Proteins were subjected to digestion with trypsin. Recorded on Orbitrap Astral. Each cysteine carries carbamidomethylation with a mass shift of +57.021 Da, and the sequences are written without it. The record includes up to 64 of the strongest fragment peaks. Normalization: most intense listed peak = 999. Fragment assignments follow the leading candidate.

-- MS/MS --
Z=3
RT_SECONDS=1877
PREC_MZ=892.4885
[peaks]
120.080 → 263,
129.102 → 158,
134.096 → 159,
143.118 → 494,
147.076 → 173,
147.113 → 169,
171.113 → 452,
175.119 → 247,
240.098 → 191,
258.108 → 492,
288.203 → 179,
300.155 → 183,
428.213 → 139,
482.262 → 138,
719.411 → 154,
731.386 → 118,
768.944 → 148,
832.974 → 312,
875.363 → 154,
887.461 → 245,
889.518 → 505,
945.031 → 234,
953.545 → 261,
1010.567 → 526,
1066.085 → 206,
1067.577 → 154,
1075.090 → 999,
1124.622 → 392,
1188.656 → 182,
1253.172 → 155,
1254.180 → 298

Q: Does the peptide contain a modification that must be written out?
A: No modification to report.

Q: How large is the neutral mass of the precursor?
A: 2674.444 Da; that is (m/z − 1.00728) times 3.

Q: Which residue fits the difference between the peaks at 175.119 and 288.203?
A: Spacing 113.084 -> leucine or isoleucine (L/I), residue mass 113.084.

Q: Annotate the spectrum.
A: a2 143.118; b2 171.113; y1 175.119; internal EQ-H2O 240.098; internal EQ 258.108; y2 288.203; b3 300.155; b4 428.213; y12^2 719.411; y13^2 768.944; y14^2 832.974; y15^2 889.518; y16-NH3^2 945.031; y16^2 953.545; y17^2 1010.567; y18-H2O^2 1066.085; y18^2 1075.090; y19^2 1124.622; y20^2 1188.656; y21^2 1253.172

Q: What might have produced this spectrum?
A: GIEQVENQLQVNAQLVERPLELR
Posterior probability: 99%

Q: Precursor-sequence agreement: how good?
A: Calculated m/z: 892.4874; error: +1.3 ppm.

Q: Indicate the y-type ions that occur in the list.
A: y1, y2, y12, y13, y14, y15, y16, y17, y18, y19, y20 and y21.